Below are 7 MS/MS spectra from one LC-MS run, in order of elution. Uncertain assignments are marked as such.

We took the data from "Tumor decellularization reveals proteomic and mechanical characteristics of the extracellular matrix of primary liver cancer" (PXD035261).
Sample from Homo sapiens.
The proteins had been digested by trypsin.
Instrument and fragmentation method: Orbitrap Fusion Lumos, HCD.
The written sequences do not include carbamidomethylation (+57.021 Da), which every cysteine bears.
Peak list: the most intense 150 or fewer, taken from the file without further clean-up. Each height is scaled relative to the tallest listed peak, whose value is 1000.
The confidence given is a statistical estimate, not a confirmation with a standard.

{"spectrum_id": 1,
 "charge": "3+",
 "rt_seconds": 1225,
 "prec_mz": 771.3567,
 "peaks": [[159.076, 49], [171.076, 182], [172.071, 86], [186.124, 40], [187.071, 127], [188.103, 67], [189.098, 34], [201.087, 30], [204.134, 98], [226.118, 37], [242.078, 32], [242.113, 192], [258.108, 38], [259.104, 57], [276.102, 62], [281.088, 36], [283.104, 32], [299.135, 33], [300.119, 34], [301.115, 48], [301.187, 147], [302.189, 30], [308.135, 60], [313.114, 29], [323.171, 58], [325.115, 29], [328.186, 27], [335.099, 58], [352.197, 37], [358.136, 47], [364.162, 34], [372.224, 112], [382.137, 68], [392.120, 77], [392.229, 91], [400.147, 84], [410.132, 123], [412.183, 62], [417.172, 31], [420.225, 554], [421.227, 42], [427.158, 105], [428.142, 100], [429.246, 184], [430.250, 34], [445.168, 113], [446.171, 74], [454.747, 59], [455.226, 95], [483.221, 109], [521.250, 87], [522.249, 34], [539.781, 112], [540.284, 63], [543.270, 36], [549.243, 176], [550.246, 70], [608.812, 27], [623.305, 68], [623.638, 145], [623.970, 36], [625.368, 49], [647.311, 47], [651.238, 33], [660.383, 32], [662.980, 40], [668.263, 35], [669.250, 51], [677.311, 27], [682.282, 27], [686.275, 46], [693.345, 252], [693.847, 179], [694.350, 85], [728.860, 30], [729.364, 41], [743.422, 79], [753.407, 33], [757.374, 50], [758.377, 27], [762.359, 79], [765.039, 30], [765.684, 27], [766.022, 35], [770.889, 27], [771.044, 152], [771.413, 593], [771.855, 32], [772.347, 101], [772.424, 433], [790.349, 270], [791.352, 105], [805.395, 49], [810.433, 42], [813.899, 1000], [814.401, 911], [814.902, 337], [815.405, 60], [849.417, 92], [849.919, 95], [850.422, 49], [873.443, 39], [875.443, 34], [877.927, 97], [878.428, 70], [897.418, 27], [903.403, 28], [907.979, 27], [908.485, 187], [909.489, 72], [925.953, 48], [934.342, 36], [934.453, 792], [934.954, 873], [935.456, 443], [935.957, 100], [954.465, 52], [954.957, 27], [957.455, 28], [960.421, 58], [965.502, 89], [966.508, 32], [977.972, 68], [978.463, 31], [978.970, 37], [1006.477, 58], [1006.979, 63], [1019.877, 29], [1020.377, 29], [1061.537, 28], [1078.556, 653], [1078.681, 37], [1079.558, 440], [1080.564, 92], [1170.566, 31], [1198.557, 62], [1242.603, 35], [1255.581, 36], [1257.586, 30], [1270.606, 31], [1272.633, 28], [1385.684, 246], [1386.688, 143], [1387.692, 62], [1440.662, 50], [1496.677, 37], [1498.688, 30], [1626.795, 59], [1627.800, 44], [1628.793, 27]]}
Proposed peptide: GENGSP(+15.99)GAP(+15.99)GAP(+15.99)GHP(+15.99)GP(+15.99)P(+15.99)GPVGPAGK [medium, 70%]; or another sequence or form [very low, 30%]
Labelled peaks: 813.899 is y18 2+, 814.401 is y18 2+ isotope, 934.954 is y21 2+ isotope, 934.453 is y21 2+, 1078.556 is y12, 935.456 is y21 2+ 2nd isotope, 1079.558 is y12 isotope, 814.902 is y18 2+ 2nd isotope, 693.345 is y15 2+, 1385.684 is y15, 242.113 is int P(+15.99)GA, 908.485 is y10, 429.246 is y5, 171.076 is int P(+15.99)G, 693.847 is y15 2+ isotope, 549.243 is int P(+15.99)GAP(+15.99)GH, 1386.688 is y15 isotope, 187.071 is b2, 445.168 is b5, 372.224 is y4, 539.781 is y12 2+, 483.221 is int P(+15.99)GAP(+15.99)GA, 427.158 is b5-H2O, 428.142 is b5-NH3, 935.957 is y21 2+ 3rd isotope, 204.134 is y2, 877.927 is y20 2+, 849.919 is y19 2+ isotope, 849.417 is y19 2+, 1080.564 is y12 2nd isotope, 965.502 is y11, 172.071 is int NG, 694.350 is y15 2+ 2nd isotope, 909.489 is y10 isotope, 550.246 is int P(+15.99)GAP(+15.99)GH isotope, 878.428 is y20 2+ isotope, 977.972 is y22 2+, 1006.979 is y23 2+ isotope, 540.284 is y12 2+ isotope, 1387.692 is y15 2nd isotope, 412.183 is int P(+15.99)GAP(+15.99)G, 815.405 is y18 2+ 3rd isotope, 308.135 is int P(+15.99)GH, 1626.795 is y18, 454.747 is y10 2+, 1006.477 is y23 2+, 259.104 is int NGS, 669.250 is b8-NH3, 757.374 is y17 2+, 850.422 is y19 2+ 2nd isotope, 159.076 is a2, 625.368 is y7, 301.115 is b3, 358.136 is b4, 686.275 is b8, 1627.800 is y18 isotope, 729.364 is y16 2+ isotope, 186.124 is y2-H2O, 258.108 is int GSP(+15.99), 226.118 is int GPA, 668.263 is b8-H2O, 766.022 is prec-NH3 3+ isotope, 430.250 is y5 isotope, 299.135 is int GAP(+15.99)G, 283.104 is b3-H2O, 966.508 is y11 isotope, 417.172 is a5, 728.860 is y16 2+, 201.087 is int SP(+15.99), 1061.537 is y12-NH3, 1272.633 is y14, 1628.793 is y18 2nd isotope, 765.684 is prec-NH3 3+

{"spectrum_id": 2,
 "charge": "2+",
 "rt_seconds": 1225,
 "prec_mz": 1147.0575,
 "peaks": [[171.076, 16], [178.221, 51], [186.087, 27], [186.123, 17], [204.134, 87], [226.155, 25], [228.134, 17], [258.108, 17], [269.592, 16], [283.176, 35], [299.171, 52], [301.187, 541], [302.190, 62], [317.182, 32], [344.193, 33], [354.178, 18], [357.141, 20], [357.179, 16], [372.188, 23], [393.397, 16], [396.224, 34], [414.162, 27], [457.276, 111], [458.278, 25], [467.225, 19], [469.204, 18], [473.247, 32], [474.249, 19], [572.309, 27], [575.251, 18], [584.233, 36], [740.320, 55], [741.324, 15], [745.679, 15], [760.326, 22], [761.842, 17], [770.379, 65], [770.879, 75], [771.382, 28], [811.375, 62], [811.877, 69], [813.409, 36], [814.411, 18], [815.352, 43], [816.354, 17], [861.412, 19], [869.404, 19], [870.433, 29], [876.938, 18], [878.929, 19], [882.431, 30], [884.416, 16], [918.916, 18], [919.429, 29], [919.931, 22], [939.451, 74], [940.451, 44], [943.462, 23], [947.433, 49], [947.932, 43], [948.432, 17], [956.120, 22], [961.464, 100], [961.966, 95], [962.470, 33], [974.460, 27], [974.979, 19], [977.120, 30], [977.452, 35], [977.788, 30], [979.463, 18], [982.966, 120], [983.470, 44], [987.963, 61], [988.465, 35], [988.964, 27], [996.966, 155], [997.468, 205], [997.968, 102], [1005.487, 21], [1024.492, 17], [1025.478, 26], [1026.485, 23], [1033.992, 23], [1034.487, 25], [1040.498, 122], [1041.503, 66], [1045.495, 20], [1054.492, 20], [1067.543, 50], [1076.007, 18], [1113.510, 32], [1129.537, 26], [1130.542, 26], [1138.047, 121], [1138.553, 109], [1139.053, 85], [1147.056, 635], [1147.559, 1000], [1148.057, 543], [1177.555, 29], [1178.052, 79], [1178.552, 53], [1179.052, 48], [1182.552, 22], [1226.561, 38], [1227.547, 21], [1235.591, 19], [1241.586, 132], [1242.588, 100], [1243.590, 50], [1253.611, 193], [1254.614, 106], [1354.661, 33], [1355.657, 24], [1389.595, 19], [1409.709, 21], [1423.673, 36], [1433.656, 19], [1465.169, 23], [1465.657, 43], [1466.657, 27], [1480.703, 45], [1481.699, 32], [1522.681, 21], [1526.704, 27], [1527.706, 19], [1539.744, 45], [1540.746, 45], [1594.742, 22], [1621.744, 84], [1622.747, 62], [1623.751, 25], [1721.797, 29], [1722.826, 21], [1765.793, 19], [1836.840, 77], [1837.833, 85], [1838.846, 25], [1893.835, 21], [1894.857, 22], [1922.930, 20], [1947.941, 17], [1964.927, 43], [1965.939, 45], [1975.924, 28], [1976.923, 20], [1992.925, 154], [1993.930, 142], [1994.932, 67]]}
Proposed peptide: GGLGSP(+15.99)GPKGDKGEP(+15.99)GGP(+15.99)GADGVPGK [medium, 70%]; or another sequence or form [very low, 30%]
Labelled peaks: 1147.559 is prec 2+ isotope, 1147.056 is prec 2+, 1148.057 is prec 2+ 2nd isotope, 301.187 is y3, 997.468 is b23 2+ isotope, 1253.611 is b14, 996.966 is b23 2+, 1992.925 is b23, 1993.930 is b23 isotope, 1040.498 is y12, 1138.047 is prec-H2O 2+, 457.276 is y5, 1138.553 is prec-H2O 2+ isotope, 1254.614 is b14 isotope, 997.968 is b23 2+ 2nd isotope, 961.464 is y21 2+, 961.966 is y21 2+ isotope, 204.134 is y2, 1837.833 is b21 isotope, 1139.053 is prec-H2O 2+ 2nd isotope, 1836.840 is b21, 939.451 is b11, 1994.932 is b23 2nd isotope, 1041.503 is y12 isotope, 302.190 is y3 isotope, 987.963 is b23-H2O 2+, 1067.543 is b12, 947.433 is b22 2+, 1965.939 is a23 isotope, 1480.703 is b17, 940.451 is b11 isotope, 1964.927 is a23, 947.932 is b22 2+ isotope, 1226.561 is y14, 813.409 is y9, 1423.673 is b16, 988.465 is b23-H2O 2+ isotope, 283.176 is y3-H2O, 396.224 is int P(+15.99)GPK, 344.193 is a5, 962.470 is y21 2+ 2nd isotope, 1354.661 is y15, 1481.699 is b17 isotope, 1721.797 is b20, 870.433 is y10, 572.309 is y6, 988.964 is b23-H2O 2+ 2nd isotope, 414.162 is int P(+15.99)GADG, 1526.704 is y17, 226.155 is int PK, 1838.846 is b21 2nd isotope, 458.278 is y5 isotope, 1355.657 is y15 isotope, 372.188 is b5, 1893.835 is b22, 1045.495 is b24 2+, 357.141 is int GEP(+15.99)G, 861.412 is b20 2+, 1527.706 is y17 isotope, 1235.591 is b14-H2O, 467.225 is b6-H2O, 918.916 is b21 2+, 814.411 is y9 isotope, 354.178 is b5-H2O, 469.204 is int P(+15.99)GGP(+15.99)GA, 228.134 is b3, 948.432 is b22 2+ 2nd isotope, 258.108 is int GSP(+15.99), 1024.492 is y23-H2O 2+, 186.123 is y2-H2O, 171.076 is int P(+15.99)G

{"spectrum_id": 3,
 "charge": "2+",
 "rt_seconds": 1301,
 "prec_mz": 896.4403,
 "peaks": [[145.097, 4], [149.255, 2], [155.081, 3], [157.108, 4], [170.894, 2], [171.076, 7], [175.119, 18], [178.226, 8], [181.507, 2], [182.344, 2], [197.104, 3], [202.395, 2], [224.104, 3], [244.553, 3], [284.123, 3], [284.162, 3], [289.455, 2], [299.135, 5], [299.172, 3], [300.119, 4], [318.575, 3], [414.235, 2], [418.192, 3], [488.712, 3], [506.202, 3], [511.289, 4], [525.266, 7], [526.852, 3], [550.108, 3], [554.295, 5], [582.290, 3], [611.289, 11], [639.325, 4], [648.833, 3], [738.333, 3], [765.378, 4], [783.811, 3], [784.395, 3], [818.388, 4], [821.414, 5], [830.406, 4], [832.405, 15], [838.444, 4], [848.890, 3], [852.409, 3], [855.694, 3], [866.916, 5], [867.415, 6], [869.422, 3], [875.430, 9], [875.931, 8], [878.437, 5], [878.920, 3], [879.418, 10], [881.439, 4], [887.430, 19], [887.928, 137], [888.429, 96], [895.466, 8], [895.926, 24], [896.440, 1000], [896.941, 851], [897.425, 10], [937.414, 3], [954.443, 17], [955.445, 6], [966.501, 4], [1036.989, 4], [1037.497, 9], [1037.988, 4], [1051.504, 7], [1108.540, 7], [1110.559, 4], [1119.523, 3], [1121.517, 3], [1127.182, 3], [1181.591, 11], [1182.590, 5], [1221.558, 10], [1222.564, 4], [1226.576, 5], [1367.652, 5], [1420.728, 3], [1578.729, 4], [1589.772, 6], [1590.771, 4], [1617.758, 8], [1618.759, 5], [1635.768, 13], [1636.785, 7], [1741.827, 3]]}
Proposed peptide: RGPNGEAGSAGPP(+15.99)GP(+15.99)P(+15.99)GLR [medium, 70%]; or another sequence or form [very low, 30%]
Labelled peaks: 896.440 is prec 2+, 896.941 is prec 2+ isotope, 887.928 is prec-NH3 2+, 888.429 is prec-NH3 2+ isotope, 887.430 is prec-H2O 2+, 175.119 is y1, 954.443 is b11, 1635.768 is y18, 1181.591 is y13, 611.289 is b6, 1221.558 is b14, 1617.758 is b18, 1636.785 is y18 isotope, 171.076 is int P(+15.99)G, 955.445 is b11 isotope, 1589.772 is a18, 878.437 is y9-NH3, 1618.759 is b18 isotope, 1182.590 is y13 isotope, 821.414 is y8-NH3, 1367.652 is y15, 554.295 is y5-NH3, 838.444 is y8, 1222.564 is b14 isotope, 157.108 is y1-H2O, 818.388 is y18 2+, 1590.771 is a18 isotope, 966.501 is y10, 1110.559 is y12, 937.414 is b11-NH3, 582.290 is y13-H2O 2+, 155.081 is int GP, 284.123 is int P(+15.99)GP(+15.99), 284.162 is int P(+15.99)GL, 197.104 is b2-NH3

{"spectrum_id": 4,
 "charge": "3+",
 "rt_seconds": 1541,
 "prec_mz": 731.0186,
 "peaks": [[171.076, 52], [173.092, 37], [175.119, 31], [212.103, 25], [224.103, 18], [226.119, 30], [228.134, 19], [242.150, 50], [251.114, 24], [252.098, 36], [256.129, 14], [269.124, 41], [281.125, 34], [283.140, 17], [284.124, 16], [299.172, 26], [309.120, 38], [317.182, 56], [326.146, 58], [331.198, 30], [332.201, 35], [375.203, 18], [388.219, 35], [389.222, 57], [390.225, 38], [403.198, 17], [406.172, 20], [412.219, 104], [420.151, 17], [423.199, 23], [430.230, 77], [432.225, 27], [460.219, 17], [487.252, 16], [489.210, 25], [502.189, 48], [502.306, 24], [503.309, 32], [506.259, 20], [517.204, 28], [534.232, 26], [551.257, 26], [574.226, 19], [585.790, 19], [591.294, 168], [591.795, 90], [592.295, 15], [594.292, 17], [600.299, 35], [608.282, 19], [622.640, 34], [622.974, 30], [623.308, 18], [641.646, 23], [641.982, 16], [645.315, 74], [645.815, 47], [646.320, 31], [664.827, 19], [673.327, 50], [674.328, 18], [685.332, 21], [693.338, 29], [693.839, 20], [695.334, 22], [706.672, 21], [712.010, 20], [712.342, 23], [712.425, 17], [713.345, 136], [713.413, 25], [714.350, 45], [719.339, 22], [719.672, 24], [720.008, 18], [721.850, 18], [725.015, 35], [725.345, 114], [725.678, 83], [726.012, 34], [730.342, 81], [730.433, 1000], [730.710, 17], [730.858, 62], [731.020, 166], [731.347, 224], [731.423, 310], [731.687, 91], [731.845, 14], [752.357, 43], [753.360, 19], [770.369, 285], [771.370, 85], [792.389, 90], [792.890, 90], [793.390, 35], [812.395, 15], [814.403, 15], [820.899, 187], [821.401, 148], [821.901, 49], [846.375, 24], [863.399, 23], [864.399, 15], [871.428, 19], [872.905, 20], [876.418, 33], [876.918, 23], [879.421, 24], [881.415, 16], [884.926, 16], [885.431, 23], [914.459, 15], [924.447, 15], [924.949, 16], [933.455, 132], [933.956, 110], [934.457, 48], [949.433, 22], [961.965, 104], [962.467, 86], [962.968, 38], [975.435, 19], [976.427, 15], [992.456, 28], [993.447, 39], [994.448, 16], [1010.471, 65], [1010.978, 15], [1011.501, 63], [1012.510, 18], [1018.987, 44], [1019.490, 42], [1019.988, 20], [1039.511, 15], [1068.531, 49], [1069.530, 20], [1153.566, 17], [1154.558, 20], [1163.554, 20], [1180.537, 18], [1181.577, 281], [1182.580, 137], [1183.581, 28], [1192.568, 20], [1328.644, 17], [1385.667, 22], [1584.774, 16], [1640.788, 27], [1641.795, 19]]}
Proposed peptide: GPNGPQGPTGFP(+15.99)GP(+15.99)KGP(+15.99)P(+15.99)GP(+15.99)P(+15.99)GK [medium, 75%]; or another sequence or form [very low, 25%]
Labelled peaks: 770.369 is y8, 1181.577 is y12, 820.899 is y17 2+, 591.294 is y12 2+, 731.020 is prec 3+, 821.401 is y17 2+ isotope, 1182.580 is y12 isotope, 713.345 is y7, 933.455 is y19 2+, 725.345 is prec-NH3 3+, 933.956 is y19 2+ isotope, 412.219 is y4-H2O, 961.965 is y20 2+, 792.890 is y16 2+ isotope, 591.795 is y12 2+ isotope, 792.389 is y16 2+, 962.467 is y20 2+ isotope, 771.370 is y8 isotope, 725.678 is prec-NH3 3+ isotope, 430.230 is y4, 1010.471 is b11, 1011.501 is y10, 326.146 is b4, 317.182 is y3, 171.076 is int P(+15.99)G, 242.150 is int P(+15.99)K, 1068.531 is y11, 821.901 is y17 2+ 2nd isotope, 934.457 is y19 2+ 2nd isotope, 714.350 is y7 isotope, 1018.987 is y21 2+, 1019.490 is y21 2+ isotope, 269.124 is b3, 993.447 is b11-NH3, 309.120 is b4-NH3, 962.968 is y20 2+ 2nd isotope, 252.098 is b3-NH3, 600.299 is y6, 725.015 is prec-H2O 3+, 793.390 is y16 2+ 2nd isotope, 726.012 is prec-NH3 3+ 2nd isotope, 876.418 is y18-NH3 2+, 226.119 is int PQ, 693.338 is y14 2+, 992.456 is b11-H2O, 1183.581 is y12 2nd isotope, 1640.788 is y17, 534.232 is b6-NH3, 299.172 is y3-H2O, 551.257 is b6, 212.103 is int PN, 846.375 is b10-NH3, 251.114 is b3-H2O, 876.918 is y18-NH3 2+ isotope, 863.399 is b10, 885.431 is y18 2+ isotope, 423.199 is b5, 712.342 is y22 3+ isotope, 641.646 is y20 3+, 1385.667 is y14, 872.905 is b19-NH3 2+, 506.259 is y10 2+, 406.172 is b5-NH3, 1069.530 is y11 isotope, 712.010 is y22 3+, 693.839 is y14 2+ isotope, 1019.988 is y21 2+ 2nd isotope, 664.827 is y13 2+, 608.282 is b7, 1641.795 is y17 isotope, 1012.510 is y10 isotope, 1180.537 is b13, 1328.644 is y13, 283.140 is int GPQ, 403.198 is int PTGF, 884.926 is y18 2+, 487.252 is y5, 994.448 is b11-NH3 isotope, 284.124 is int P(+15.99)GP(+15.99), 924.949 is y19-H2O 2+ isotope, 641.982 is y20 3+ isotope, 881.415 is b19 2+, 924.447 is y19-H2O 2+, 592.295 is y12 2+ 2nd isotope, 864.399 is b10 isotope, 256.129 is int GPT

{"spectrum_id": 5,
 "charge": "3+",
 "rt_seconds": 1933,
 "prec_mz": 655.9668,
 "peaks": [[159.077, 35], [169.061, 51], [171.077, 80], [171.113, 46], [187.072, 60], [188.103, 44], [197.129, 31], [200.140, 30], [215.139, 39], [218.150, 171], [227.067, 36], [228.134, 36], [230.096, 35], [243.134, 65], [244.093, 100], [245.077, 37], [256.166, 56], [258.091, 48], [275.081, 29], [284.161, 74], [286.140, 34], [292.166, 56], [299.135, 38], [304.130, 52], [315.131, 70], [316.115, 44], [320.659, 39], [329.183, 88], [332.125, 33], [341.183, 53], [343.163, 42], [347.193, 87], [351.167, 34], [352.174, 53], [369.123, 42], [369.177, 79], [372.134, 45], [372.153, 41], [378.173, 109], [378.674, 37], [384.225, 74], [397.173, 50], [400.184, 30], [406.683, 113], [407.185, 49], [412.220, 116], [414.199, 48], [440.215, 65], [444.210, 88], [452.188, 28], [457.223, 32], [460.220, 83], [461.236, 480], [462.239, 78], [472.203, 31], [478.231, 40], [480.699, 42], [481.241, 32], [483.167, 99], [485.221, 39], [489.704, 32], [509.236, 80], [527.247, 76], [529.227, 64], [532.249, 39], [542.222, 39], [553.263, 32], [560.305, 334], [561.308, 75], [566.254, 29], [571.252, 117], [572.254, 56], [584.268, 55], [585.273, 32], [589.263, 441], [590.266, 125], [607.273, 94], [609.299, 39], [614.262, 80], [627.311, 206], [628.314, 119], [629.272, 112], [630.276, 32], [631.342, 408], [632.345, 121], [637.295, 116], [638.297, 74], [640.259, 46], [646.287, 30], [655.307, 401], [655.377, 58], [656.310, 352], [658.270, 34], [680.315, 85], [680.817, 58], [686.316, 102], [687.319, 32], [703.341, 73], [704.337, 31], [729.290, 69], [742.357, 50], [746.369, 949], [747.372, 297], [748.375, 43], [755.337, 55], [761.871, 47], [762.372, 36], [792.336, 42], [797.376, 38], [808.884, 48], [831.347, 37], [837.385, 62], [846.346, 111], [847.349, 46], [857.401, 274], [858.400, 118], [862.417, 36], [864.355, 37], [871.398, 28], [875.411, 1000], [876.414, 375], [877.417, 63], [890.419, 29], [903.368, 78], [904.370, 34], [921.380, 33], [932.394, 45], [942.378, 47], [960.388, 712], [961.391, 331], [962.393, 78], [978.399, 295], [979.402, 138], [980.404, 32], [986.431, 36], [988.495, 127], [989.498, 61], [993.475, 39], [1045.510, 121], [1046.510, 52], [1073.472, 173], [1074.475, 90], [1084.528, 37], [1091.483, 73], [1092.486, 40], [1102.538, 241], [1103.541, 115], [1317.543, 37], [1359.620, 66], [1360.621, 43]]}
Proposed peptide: EGYKEPCGGLEDAVNEAK [high, 99%]
Formula: C82H128N22O32S
Taxon: Homo sapiens
Residues the ladder does not order: E1-G2, P6-C7, A17-K18
Labelled peaks: 875.411 is y8, 746.369 is y7, 960.388 is b9-H2O, 461.236 is y4, 589.263 is b5-H2O, 631.342 is y6, 876.414 is y8 isotope, 560.305 is y5, 961.391 is b9-H2O isotope, 747.372 is y7 isotope, 978.399 is b9, 857.401 is y8-H2O, 1102.538 is y11, 1073.472 is b10-H2O, 218.150 is y2, 979.402 is b9 isotope, 988.495 is y9, 590.266 is b5-H2O isotope, 1045.510 is y10, 632.345 is y6 isotope, 858.400 is y8-H2O isotope, 1103.541 is y11 isotope, 846.346 is b7-H2O, 686.316 is b6-H2O, 244.093 is int NE, 607.273 is b5, 1074.475 is b10-H2O isotope, 444.210 is y4-NH3, 329.183 is y3-H2O, 347.193 is y3, 680.315 is y13 2+, 460.220 is b4-H2O, 614.262 is int PCGGLE, 962.393 is b9-H2O 2nd isotope, 462.239 is y4 isotope, 903.368 is b8-H2O, 561.308 is y5 isotope, 1091.483 is b10, 315.131 is int NEA, 1359.620 is y13, 243.134 is int LE, 877.417 is y8 2nd isotope, 989.498 is y9 isotope, 187.072 is b2, 680.817 is y13 2+ isotope, 292.166 is int YK, 1046.510 is y10 isotope, 169.061 is b2-H2O, 808.884 is y15 2+, 414.199 is int AVNE, 258.091 is int PC, 847.349 is b7-H2O isotope, 171.113 is int GL, 372.134 is int PCGG, 316.115 is int EDA, 748.375 is y7 2nd isotope, 1360.621 is y13 isotope, 343.163 is int VNE, 480.699 is b9-H2O 2+, 478.231 is b4, 1092.486 is b10 isotope, 485.221 is int PCGGL, 215.139 is int LE-CO, 1084.528 is y11-H2O, 1317.543 is b12-H2O, 245.077 is int ED, 864.355 is b7, 228.134 is int GGL, 227.067 is int ED-H2O, 230.096 is int PC-CO, 159.077 is a2, 904.370 is b8-H2O isotope, 286.140 is int DAV, 921.380 is b8, 332.125 is b3-H2O, 980.404 is b9 2nd isotope, 687.319 is b6-H2O isotope, 489.704 is b9 2+, 200.140 is y2-H2O, 400.184 is int DAVN, 890.419 is y16 2+, 275.081 is int CGG, 452.188 is b8-H2O 2+

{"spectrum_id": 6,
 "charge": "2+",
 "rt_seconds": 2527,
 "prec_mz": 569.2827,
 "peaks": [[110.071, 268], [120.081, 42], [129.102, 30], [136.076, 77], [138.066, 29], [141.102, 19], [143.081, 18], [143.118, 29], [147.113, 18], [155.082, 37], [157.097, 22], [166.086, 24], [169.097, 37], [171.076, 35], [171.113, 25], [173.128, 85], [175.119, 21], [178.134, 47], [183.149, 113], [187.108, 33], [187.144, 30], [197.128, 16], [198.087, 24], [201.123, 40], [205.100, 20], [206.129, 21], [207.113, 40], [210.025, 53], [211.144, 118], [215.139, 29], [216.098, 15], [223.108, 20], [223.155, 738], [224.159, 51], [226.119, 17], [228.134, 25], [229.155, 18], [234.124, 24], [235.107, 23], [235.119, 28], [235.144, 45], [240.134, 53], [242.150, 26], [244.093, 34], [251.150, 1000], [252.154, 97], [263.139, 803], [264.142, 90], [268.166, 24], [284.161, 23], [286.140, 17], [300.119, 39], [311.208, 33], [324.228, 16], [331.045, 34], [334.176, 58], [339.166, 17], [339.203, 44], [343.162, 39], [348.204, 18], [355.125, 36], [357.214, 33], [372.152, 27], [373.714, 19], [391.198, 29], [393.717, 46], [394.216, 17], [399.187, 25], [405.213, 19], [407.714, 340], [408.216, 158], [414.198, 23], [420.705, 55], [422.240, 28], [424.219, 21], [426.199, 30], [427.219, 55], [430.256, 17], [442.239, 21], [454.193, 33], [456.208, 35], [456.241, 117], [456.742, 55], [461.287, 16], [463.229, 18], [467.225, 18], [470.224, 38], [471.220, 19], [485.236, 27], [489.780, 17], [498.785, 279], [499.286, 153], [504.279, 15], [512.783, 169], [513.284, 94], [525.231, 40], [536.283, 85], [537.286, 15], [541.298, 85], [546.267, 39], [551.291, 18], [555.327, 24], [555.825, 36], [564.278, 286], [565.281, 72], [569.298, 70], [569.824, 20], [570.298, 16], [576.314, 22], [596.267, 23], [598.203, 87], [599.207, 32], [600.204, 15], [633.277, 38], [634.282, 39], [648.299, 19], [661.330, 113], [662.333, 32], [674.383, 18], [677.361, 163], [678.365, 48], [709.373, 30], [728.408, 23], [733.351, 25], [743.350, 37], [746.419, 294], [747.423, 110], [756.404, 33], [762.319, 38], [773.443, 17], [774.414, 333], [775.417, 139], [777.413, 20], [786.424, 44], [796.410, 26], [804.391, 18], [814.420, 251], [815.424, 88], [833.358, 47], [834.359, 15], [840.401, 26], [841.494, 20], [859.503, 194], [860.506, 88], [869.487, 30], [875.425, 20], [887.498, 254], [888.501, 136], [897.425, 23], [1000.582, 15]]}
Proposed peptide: YVQDQVAAPF [medium, 75%]; or another sequence or form [very low, 25%]
Labelled peaks: 263.139 is b2, 264.142 is b2 isotope, 136.076 is imm. Y, 334.176 is y3, 235.144 is a2, 120.081 is imm. F, 634.282 is b5, 391.198 is b3, 733.351 is b6, 166.086 is y1, 875.425 is b8, 405.213 is y4, 804.391 is b7, 504.279 is y5

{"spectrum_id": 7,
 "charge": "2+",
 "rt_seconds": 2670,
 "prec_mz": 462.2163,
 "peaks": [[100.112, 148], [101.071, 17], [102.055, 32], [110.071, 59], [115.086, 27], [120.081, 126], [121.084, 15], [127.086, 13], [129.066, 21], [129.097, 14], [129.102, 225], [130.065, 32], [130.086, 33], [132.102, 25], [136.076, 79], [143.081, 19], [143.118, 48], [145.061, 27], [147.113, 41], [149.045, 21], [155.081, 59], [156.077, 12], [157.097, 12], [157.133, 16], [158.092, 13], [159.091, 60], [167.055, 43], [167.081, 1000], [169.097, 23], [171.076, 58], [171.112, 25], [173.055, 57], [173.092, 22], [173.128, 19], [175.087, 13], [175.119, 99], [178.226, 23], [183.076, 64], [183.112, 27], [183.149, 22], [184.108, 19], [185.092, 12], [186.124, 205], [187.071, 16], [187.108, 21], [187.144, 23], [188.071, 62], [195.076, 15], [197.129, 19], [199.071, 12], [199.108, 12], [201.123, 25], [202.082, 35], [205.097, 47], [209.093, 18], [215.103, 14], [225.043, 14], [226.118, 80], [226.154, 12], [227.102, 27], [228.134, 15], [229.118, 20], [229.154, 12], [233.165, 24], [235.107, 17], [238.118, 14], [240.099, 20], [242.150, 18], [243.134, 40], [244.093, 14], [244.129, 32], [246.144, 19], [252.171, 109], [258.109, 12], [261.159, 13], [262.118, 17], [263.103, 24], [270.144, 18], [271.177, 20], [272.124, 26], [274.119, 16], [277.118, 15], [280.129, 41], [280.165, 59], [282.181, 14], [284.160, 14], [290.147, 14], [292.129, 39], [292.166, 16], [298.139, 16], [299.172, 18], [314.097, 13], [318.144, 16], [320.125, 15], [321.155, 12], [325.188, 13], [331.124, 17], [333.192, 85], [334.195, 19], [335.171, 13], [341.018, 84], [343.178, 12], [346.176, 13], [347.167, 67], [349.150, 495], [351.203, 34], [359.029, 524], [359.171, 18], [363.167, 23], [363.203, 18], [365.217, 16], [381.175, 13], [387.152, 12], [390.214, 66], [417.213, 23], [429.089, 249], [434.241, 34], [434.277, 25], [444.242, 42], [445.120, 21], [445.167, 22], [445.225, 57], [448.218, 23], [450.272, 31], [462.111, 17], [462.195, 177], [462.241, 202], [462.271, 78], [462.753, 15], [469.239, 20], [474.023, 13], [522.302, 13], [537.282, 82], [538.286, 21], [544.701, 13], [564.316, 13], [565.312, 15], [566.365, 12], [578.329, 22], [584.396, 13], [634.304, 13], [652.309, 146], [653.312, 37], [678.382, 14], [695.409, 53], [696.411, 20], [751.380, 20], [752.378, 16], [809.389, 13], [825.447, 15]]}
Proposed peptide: DGVDFGKW [fairly high, 90%]
Formula: C43H58N10O13
Taxon: Homo sapiens
Residues the ladder does not order: D1-G2
Labelled peaks: 652.309 is y5, 120.081 is imm. F, 333.192 is y2, 537.282 is y4, 390.214 is y3, 159.091 is imm. W, 173.055 is b2, 205.097 is y1, 653.312 is y5 isotope, 244.129 is a3, 145.061 is a2, 272.124 is b3, 538.286 is y4 isotope, 751.380 is y6, 334.195 is y2 isotope, 318.144 is y5-NH3 2+, 752.378 is y6 isotope, 121.084 is imm. F isotope, 634.304 is y5-H2O, 387.152 is b4